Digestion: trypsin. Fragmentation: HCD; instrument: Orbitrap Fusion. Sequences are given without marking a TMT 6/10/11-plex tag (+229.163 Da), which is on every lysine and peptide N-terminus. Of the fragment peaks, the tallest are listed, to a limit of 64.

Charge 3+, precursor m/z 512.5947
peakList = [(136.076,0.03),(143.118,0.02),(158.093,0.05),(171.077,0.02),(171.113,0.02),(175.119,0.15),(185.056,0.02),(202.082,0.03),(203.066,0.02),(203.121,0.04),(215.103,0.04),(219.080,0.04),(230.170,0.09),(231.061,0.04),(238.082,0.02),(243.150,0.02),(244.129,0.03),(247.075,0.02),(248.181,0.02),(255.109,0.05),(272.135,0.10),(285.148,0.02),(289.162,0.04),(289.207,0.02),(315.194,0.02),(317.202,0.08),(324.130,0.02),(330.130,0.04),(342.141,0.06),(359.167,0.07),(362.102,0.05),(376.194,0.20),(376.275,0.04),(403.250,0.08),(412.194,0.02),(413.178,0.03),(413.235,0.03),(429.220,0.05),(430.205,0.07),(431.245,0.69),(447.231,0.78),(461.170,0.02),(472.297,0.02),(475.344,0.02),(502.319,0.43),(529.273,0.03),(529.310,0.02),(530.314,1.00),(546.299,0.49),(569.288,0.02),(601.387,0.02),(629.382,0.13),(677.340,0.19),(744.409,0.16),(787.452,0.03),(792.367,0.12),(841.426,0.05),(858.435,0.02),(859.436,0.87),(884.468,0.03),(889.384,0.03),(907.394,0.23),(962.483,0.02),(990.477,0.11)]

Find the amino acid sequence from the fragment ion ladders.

The uncharged mass of the precursor at m/z 512.5947 (3+) is 1534.762 Da.

Start at 19.018 (water plus a proton) and follow the y series from the C-terminus:
y1 175.119: +156.101 = R
y2 289.162: +114.043 = N
y3 376.194: +87.032 = S
y4 447.231: +71.037 = A
y5 546.299: +99.068 = V
y6 677.340: +131.041 = M
y7 792.367: +115.027 = D
y8 907.394: +115.027 = D
Beyond the last y ion, up to the whole peptide (MH+): 628.38 = a gap (residues unknown)

Reading from the N-terminal end, the b series starts at a proton (1.007):
b1 317.202: +316.195 = S with the terminal +229.16
b2 431.245: +114.043 = N
b3 530.314: +99.069 = V
b4 629.382: +99.068 = V
b5 744.409: +115.027 = D
b6 859.436: +115.027 = D
b7 990.477: +131.041 = M

The peptide matched here is SNVVDDMVASNR; its mass is calculated as 1534.761 Da.

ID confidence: high, 99%
What each peak is: 530.314 b3; 859.436 b6; 447.231 y4; 431.245 b2; 546.299 y5; 502.319 a3; 907.394 y8; 376.194 y3; 677.340 y6; 744.409 b5; 175.119 y1; 629.382 b4; 792.367 y7; 990.477 b7; 272.135 y2-NH3; 230.170 tag ion; 317.202 b1; 403.250 a2; 430.205 y4-NH3; 359.167 y3-NH3; 362.102 internal DDM; 841.426 b6-H2O; 158.093 y1-NH3; 429.220 y4-H2O; 215.103 internal VD; 330.130 internal VDD; 289.162 y2; 231.061 internal DD; 219.080 internal DM-CO; 413.235 b2-H2O; 529.273 y5-NH3; 202.082 internal SN; 889.384 y8-H2O; 247.075 internal DM; 601.387 a4; 962.483 a7; 203.066 internal DD-CO; 171.113 internal VA; 461.170 internal VDDM; 289.207 a1; 143.118 internal VA-CO